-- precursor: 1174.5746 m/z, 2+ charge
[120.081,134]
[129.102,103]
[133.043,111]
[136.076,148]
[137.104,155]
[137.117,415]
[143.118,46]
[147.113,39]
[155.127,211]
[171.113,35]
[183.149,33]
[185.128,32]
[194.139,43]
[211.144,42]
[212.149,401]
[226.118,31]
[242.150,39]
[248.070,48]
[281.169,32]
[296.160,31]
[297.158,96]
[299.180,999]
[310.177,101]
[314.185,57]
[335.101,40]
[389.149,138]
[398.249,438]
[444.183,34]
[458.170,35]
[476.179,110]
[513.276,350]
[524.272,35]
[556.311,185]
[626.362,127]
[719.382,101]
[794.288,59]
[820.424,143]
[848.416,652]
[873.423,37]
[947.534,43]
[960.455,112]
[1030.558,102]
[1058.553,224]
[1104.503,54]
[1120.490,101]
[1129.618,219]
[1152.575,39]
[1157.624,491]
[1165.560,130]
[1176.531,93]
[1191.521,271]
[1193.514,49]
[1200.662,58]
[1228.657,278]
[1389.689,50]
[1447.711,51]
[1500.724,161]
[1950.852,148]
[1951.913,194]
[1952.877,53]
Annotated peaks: y1 = 155.127, y2 = 212.149, y3 = 299.180, y4 = 398.249, y5 = 513.276, y6 = 626.362, y8 = 873.423, y9 = 960.455, y10 = 1120.490, y11 = 1191.521, y14 = 1500.724, b2 = 314.185, b4 = 556.311, b6 = 848.416, b8 = 1058.553, b9 = 1157.624, b10 = 1228.657, y1-H2O = 137.117, y2-H2O = 194.139, y3-H2O = 281.169, b2-NH3 = 297.158, a6 = 820.424, a8 = 1030.558, a10 = 1200.662, p-H2O++ = 1165.560, int(VA-CO) = 143.118, int(VA) = 171.113, int(PL-CO) = 183.149, int(PL) = 211.144, int(C(+57.02)S) = 248.070, int(C(+57.02)SS) = 335.101, int(C(+57.02)LD) = 389.149, int(SC(+57.02)LD) = 476.179, imm(F) = 120.081, imm(C(cam)) = 133.043, imm(Y) = 136.076
Leading candidate: FR(+10.01)IEYEPLVAC(+57.02)SSC(+57.02)LDVSGK(+8.01)
Match probability: 99%
Modifications: a heavy SILAC label on R2, carbamidomethylation on C11, carbamidomethylation on C14 and a heavy SILAC label on K20 | Monoisotopic mass: 2347.1307 Da | Bond coverage: 14 of 19 | Source protein: Nibrin (NBN, O60934) | Protein positions: 106-125 | Organism: Homo sapiens | Measured neutral mass: 2347.135 Da | Order not fixed by the main ion series: F1-R2, I3-E4, Y5-E6, P7-L8, S13-C14

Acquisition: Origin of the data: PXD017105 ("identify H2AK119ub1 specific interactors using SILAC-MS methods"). Sample from Homo sapiens. Sample details: strain: HEK293T; material: nuclear extract pull-down; extract: mononucleosome pull-down, in-gel digest; bait: H2AK119ub1 mononucleosome and unmodified H2A mononucleosome mixed. Cleaved with trypsin. MS2 spectra: HCD, acquired on Q Exactive.